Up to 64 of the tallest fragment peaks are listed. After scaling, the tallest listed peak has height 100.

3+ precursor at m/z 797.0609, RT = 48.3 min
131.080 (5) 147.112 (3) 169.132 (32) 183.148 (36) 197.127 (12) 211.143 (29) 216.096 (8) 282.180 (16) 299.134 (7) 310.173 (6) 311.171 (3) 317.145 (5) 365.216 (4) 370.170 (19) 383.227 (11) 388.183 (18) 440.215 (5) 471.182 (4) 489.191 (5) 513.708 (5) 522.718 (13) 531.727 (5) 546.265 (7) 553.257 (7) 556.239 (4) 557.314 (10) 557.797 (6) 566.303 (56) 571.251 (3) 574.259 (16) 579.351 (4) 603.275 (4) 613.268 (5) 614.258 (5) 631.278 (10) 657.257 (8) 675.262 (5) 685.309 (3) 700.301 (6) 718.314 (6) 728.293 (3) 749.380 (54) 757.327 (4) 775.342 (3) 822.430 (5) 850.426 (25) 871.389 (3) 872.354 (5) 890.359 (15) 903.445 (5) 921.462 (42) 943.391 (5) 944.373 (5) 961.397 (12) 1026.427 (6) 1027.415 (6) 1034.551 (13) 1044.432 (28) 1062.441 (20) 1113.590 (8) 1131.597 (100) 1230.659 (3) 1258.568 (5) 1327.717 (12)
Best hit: [Carbamidomethyl]-TGTAWGSGDATPVPLATPVNEYK (likely)
Observed mass: 2388.161 Da
Peak identities:
- 131.08: a1
- 147.11: y1
- 169.13: internal-PV-CO
- 183.15: internal-PL-CO
- 197.13: internal-PV
- 211.14: internal-PL
- 216.10: b2
- 282.18: internal-PLA
- 299.13: b3-H2O
- 310.17: y2
- 311.17: internal-PVN
- 317.15: b3
- 370.17: b4-H2O
- 383.23: internal-PLAT
- 388.18: b4
- 440.22: internal-PVNE
- 546.27: a5
- 553.26: y4
- 557.80: y10-NH3 2+
- 566.30: y10 2+
- 574.26: b5
- 579.35: internal-PVPLAT
- 603.28: internal-PVNEY
- 613.27: b6-H2O
- 631.28: b6
- 700.30: b7-H2O
- 718.31: b7
- 749.38: y6
- 757.33: b8-H2O
- 775.34: b8
- 850.43: y7
- 872.35: b9-H2O
- 890.36: b9
- 903.45: y8-H2O
- 921.46: y8
- 943.39: b10-H2O
- 961.40: b10
- 1034.55: y9
- 1044.43: b11-H2O
- 1062.44: b11
- 1113.59: y10-H2O
- 1131.60: y10
- 1230.66: y11
- 1258.57: b13
- 1327.72: y12

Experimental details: organism=Caenorhabditis elegans. Recorded for this sample: material: embryos; treatment: heat stress (26 °C); extract: GFP-Trap immunoprecipitation. Protease: trypsin. Spectra were acquired by HCD fragmentation; the instrument was Orbitrap Exploris 480.